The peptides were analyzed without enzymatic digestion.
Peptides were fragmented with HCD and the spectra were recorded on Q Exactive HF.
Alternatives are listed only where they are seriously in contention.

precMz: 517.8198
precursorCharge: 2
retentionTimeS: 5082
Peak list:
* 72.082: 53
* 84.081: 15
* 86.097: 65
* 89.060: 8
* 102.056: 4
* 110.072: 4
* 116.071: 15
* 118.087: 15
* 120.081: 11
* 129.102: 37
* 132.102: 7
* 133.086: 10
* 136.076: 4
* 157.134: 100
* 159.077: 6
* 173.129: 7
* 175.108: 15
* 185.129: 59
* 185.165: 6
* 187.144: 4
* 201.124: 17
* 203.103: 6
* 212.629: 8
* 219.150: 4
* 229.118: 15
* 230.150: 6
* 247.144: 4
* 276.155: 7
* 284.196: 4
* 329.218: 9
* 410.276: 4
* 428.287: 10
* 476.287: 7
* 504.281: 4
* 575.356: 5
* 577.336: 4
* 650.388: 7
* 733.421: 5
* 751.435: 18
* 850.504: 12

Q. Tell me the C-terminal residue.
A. Valine, written V.

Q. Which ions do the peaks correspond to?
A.
118.087  y1
175.108  y2
276.155  y3
650.388  y6
751.435  y7
850.504  y8
185.129  b2
284.196  b3
504.281  y5-H2O
733.421  y7-H2O
157.134  a2
159.077  TG internal
173.129  VT-CO internal
201.124  VT internal
219.150  VF-CO internal
230.150  TK internal
247.144  VF internal
329.218  VTK internal
428.287  VTKV internal
476.287  TKVF internal
72.082  V immonium
84.081  K-NH3 immonium
86.097  L/I immonium
120.081  F immonium

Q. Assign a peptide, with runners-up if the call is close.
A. ALVTKVFTGV - very strong, 99%

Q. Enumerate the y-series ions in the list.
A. y1, y2, y3, y6, y7 and y8.

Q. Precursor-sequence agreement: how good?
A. Calc. m/z 517.8159, error +7.6 ppm.